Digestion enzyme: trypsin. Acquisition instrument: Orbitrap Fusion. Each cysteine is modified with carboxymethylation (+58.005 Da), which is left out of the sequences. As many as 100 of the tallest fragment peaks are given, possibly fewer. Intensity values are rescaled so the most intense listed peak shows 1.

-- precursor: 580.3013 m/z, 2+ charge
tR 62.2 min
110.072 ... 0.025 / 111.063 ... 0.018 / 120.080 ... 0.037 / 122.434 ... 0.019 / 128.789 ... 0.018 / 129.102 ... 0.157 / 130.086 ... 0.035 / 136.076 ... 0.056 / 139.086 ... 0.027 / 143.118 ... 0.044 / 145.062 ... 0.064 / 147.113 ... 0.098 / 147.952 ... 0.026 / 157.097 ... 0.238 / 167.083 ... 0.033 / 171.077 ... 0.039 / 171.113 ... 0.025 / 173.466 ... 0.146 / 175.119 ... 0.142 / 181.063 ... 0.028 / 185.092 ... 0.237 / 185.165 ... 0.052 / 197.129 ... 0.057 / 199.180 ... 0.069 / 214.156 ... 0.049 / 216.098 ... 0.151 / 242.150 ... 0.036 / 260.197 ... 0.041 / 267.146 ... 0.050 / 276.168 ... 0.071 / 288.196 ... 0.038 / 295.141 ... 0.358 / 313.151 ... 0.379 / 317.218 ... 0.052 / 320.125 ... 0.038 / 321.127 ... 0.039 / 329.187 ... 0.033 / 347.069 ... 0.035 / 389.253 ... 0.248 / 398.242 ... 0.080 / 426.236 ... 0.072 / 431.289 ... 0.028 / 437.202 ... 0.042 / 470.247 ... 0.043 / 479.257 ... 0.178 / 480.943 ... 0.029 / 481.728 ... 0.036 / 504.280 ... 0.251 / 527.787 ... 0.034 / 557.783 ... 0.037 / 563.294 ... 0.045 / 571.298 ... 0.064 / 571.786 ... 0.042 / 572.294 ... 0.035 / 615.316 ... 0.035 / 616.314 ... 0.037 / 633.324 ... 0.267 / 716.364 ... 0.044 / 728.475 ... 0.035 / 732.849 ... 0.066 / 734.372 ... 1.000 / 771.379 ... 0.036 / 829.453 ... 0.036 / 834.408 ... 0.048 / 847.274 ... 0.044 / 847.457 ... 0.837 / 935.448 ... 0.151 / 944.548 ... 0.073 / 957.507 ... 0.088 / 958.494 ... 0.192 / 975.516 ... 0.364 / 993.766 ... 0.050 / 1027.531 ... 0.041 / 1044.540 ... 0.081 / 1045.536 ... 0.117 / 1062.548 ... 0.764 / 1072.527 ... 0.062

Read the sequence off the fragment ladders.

In neutral form, the 2+ precursor at m/z 580.3013 has a mass of 1158.588 Da.

y series | from C-terminus | start H2O + H+ (19.018):
y1 175.119: +156.101 = R
y2 276.168: +101.049 = T
y3 389.253: +113.085 = L/I
y4 504.280: +115.027 = D
y5 633.324: +129.044 = E
y6 734.372: +101.048 = T
y7 847.457: +113.085 = L/I
y8 975.516: +128.059 = Q
y9 1062.548: +87.032 = S
Delta (MH+ - last y): 97.05 = P

b series, reading in from the N-terminus, initial value a proton (1.007):
b2 185.092: +184.085 = a mass that would fit P + S
b3 313.151: +128.059 = Q
b4 426.236: +113.085 = L/I

The spectrum is assigned to PSQLTEDITR, calculated mass 1158.588 Da. The masses do not tell L from I, so that choice is not read from the ladders.

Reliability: 0.99
Peak labels:
| m/z | ion |
|---|---|
| 734.372 | y6+ |
| 847.457 | y7+ |
| 1062.548 | y9+ |
| 313.151 | b3+ |
| 975.516 | y8+ |
| 295.141 | b3-H2O+ |
| 633.324 | y5+ |
| 504.280 | y4+ |
| 389.253 | y3+ |
| 157.097 | a2+ |
| 185.092 | b2+ |
| 958.494 | y8-NH3+ |
| 479.257 | y8-H2O++ |
| 216.098 | int(SQ) |
| 175.119 | y1+ |
| 957.507 | y8-H2O+ |
| 1044.540 | y9-H2O+ |
| 398.242 | a4+ |
| 426.236 | b4+ |
| 276.168 | y2+ |
| 571.298 | p-H2O++ |
| 214.156 | int(QL-CO) |
| 716.364 | y6-H2O+ |
| 571.786 | p-NH3++ |
| 242.150 | int(QL) |
| 829.453 | y7-H2O+ |
| 615.316 | y5-H2O+ |
| 167.083 | b2-H2O+ |